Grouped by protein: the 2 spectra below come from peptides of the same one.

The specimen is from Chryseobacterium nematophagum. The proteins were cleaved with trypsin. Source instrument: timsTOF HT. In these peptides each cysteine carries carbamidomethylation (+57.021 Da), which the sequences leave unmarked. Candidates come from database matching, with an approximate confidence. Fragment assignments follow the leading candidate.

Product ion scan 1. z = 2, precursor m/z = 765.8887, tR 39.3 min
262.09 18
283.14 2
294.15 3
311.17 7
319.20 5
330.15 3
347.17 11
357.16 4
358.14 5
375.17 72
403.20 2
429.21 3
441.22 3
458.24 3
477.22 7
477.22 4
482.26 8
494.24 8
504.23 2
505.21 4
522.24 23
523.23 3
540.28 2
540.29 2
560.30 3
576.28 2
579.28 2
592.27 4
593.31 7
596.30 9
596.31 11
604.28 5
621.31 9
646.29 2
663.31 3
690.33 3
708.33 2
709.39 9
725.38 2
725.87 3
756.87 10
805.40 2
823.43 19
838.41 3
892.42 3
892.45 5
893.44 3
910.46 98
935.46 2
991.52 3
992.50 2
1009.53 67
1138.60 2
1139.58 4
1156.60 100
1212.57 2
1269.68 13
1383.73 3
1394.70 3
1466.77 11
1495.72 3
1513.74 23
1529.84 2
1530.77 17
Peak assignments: y3+ at 319.20, y4+ at 482.26, y5+ at 596.31, y6+ at 709.39, y7+ at 823.43, y8+ at 910.46, y9+ at 1009.53, y10+ at 1156.60, y11+ at 1269.68, y12+ at 1383.73, b2+ at 262.09, b3+ at 375.17, b4+ at 522.24, b5+ at 621.31, b6+ at 708.33, b8+ at 935.46, b10+ at 1212.57, y5-NH3+ at 579.28, y8-H2O+ at 892.45, y8-NH3+ at 893.44, y9-H2O+ at 991.52, y9-NH3+ at 992.50, y10-H2O+ at 1138.60, y10-NH3+ at 1139.58, b3-CH4SO+ at 311.17, b3-H2O+ at 357.16, b3-NH3+ at 358.14, b4-CH4SO+ at 458.24, b4-H2O+ at 504.23, b4-NH3+ at 505.21, b5-NH3+ at 604.28, b6-H2O+ at 690.33, a3+ at 347.17, a4+ at 494.24, a5+ at 593.31, precursor-H2O++ at 756.87, precursor+ at 1530.77, SNIN internal at 429.21
Peptide call: M(+15.99)NIFVSNINYATK (0.99)

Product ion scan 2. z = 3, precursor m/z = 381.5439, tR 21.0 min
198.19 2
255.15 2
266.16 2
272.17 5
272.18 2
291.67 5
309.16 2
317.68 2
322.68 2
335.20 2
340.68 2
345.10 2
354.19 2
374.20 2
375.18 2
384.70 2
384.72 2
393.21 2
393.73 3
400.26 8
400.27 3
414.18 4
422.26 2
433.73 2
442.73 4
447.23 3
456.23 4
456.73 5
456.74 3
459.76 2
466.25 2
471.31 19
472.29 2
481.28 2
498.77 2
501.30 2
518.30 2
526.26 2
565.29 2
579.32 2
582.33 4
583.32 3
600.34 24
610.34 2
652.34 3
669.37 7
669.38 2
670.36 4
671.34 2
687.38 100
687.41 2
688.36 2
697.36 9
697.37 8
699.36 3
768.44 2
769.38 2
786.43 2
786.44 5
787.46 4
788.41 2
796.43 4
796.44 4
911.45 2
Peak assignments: y2+ at 272.17, y3+ at 400.27, y4+ at 471.31, y5+ at 600.34, y6+ at 687.38, y7+ at 786.44, y7++ at 393.73, y2-NH3+ at 255.15, y5-H2O+ at 582.33, y5-NH3+ at 583.32, y5-H2O++ at 291.67, y6-H2O+ at 669.37, y6-NH3+ at 670.36, y7-H2O+ at 768.44, y7-H2O++ at 384.72, y9-NH3++ at 498.77, b5-NH3+ at 526.26
Peptide call: ELNVSEAKPR (0.99)

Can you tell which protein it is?
RNA-binding protein (D1631_10345, A0A3M7TI25).

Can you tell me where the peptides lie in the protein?
MNIFVSNINYATK (1-13), ELNVSEAKPR (70-79).

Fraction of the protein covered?
19% of the sequence (23 out of 120 residues).